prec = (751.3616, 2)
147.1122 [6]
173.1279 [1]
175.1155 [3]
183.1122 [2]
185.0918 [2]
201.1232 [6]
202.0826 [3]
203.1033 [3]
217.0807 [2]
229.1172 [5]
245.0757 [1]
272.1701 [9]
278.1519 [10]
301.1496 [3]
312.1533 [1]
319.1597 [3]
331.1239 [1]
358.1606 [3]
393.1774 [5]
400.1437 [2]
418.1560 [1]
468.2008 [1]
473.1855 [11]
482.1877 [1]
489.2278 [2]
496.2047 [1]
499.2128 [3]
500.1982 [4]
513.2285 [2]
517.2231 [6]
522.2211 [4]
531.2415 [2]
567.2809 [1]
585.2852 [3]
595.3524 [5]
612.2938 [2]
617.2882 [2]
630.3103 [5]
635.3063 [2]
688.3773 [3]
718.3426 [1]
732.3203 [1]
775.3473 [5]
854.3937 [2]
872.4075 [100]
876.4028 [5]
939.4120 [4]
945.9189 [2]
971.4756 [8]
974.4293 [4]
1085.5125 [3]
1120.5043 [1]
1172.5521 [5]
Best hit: ISESNVPGTSEEPR, very strong
Formula: C61H100N18O26
Precursor error: +2.0 ppm
Intensity explained: 63%
Measured neutral mass: 1500.709 Da
Matched peaks: a2 173.1279, y1 175.1155, b2-H2O 183.1122, b2 201.1232, SN internal 202.0826, SE internal 217.0807, y2 272.1701, SNV internal 301.1496, b3-H2O 312.1533, ESN internal 331.1239, SESN internal 418.1560, b5-H2O 513.2285, b5 531.2415, b6-H2O 612.2938, y5 617.2882, b6 630.3103, y6 718.3426, y7 775.3473, y8-H2O 854.3937, y8 872.4075, y9 971.4756, y10 1085.5125, y11 1172.5521

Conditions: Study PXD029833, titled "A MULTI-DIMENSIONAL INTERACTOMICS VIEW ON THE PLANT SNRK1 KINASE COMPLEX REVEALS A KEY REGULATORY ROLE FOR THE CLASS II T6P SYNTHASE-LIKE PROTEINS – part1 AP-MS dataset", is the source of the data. Taxon: Arabidopsis thaliana. The study maps the protein interaction landscape of the plant SnRK1 kinase complex in Arabidopsis. This part holds affinity purification–mass spectrometry runs of GSrhino-tagged SnRK1 subunits and interactors, expressed in cell cultures or seedlings, with some experiments using DSP cross-linking or digitonin. Proteins were proteolysed with trypsin.